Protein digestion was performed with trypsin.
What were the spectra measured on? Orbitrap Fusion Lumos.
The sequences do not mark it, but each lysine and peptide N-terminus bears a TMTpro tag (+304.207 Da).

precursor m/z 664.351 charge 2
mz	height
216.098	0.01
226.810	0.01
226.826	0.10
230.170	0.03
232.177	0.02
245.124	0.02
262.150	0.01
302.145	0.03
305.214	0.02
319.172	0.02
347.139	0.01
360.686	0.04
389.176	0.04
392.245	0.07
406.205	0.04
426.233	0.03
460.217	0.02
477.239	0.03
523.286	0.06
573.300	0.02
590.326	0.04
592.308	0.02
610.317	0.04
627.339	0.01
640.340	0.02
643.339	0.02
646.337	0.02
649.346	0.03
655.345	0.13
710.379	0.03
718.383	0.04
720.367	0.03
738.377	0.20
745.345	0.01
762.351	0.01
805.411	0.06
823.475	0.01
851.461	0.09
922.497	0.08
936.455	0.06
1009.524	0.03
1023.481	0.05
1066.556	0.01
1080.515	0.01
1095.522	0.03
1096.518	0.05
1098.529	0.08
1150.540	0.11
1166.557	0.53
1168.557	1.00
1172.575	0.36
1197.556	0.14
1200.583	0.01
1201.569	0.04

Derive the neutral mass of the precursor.
Computed: 1326.687 Da. Method: (m/z − 1.00728) × 2.

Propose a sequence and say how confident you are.
SMSQLASGSR
Estimated confidence: 99%

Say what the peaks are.
mz,ion
262.150,y2
319.172,y3
406.205,y4
477.239,y5
590.326,y6
718.383,y7
805.411,y8
936.455,y9
392.245,b1
523.286,b2
610.317,b3
738.377,b4
851.461,b5
922.497,b6
1009.524,b7
1066.556,b8
245.124,y2-NH3
302.145,y3-NH3
389.176,y4-NH3
460.217,y5-NH3
573.300,y6-NH3
592.308,b3-H2O
720.367,b4-H2O
710.379,a4
655.345,p-H2O^2+
216.098,internal ASG
347.139,internal MSQ
305.214,tag ion

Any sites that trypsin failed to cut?
There are none.

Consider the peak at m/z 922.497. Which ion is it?
Peak at m/z 922.497, assigned b6: the first 6 residues (SMSQLA), charge 1+.

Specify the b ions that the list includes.
b1, b2, b3, b4, b5, b6, b7 and b8.